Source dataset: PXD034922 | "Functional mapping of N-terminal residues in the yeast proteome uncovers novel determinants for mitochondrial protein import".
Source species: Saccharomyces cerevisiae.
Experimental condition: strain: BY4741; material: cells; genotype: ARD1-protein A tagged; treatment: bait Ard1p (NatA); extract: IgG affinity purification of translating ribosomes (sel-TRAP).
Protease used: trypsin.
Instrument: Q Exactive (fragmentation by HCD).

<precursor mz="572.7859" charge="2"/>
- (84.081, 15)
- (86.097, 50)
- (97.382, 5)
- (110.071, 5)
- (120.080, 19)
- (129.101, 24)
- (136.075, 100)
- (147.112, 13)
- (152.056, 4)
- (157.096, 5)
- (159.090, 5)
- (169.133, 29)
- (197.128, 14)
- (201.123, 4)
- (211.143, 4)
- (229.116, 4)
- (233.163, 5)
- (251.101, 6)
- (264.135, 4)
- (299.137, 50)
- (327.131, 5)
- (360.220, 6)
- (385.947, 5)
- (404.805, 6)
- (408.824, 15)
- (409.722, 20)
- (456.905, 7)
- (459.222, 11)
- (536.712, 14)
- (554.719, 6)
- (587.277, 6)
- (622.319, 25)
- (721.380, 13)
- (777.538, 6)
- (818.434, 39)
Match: YYPVFDVNK (confidence 0.99)
Error: -2.5 ppm; Intensity explained: 70%; Order taken from the database: F5-D6, V7-N8
Marked peaks: 84.081 is imm(K-NH3), 120.080 is imm(F), 129.101 is y1-H2O, 136.075 is imm(Y), 147.112 is y1, 169.133 is internal-PV-CO, 197.128 is internal-PV, 299.137 is a2, 327.131 is b2, 360.220 is y3, 409.722 is y7 2+, 459.222 is internal-PVFD, 622.319 is y5, 721.380 is y6, 818.434 is y7